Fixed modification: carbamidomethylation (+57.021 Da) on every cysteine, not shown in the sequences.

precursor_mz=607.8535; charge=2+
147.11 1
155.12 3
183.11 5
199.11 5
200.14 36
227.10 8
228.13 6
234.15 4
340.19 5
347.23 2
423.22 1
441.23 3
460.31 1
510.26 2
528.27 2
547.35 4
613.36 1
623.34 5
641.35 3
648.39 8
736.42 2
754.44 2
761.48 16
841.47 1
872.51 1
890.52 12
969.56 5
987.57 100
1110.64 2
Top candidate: NLPELTSILSK
Confidence: near certain
Molecular formula: C54H95N13O18; Source protein: Mannose-6-phosphate isomerase (LOC113505855, A0A7E5WWG3); Protein positions: 154-164; Order not shown by the fragments: N1-L2
Assigned peaks:
- y1, 147.11
- y2, 234.15
- y3, 347.23
- y4, 460.31
- y5, 547.35
- y6, 648.39
- y7, 761.48
- y8, 890.52
- y9, 987.57
- b2, 228.13
- y8-H2O, 872.51
- y9-H2O, 969.56
- a2, 200.14
- int(PE-CO), 199.11
- int(PE), 227.10
- int(LPE), 340.19
- int(PELT), 441.23
- int(PELTS), 528.27
- int(PELTSI), 641.35

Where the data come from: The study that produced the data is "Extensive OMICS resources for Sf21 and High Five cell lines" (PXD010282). Organisms in this study: Spodoptera frugiperda and Trichoplusia ni. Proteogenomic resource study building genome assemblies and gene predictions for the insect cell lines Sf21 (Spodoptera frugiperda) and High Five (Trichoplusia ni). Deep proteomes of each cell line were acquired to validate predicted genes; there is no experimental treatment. Sample conditions: strain: High Five; material: cells; extract: tryptic peptides, high pH reversed-phase prefractionated; method: MaxQuant Andromeda peak list, HCD FTMS. Proteolytic enzyme: trypsin. Where isotope peaks gave a fragment's charge, it was converted to its singly charged m/z.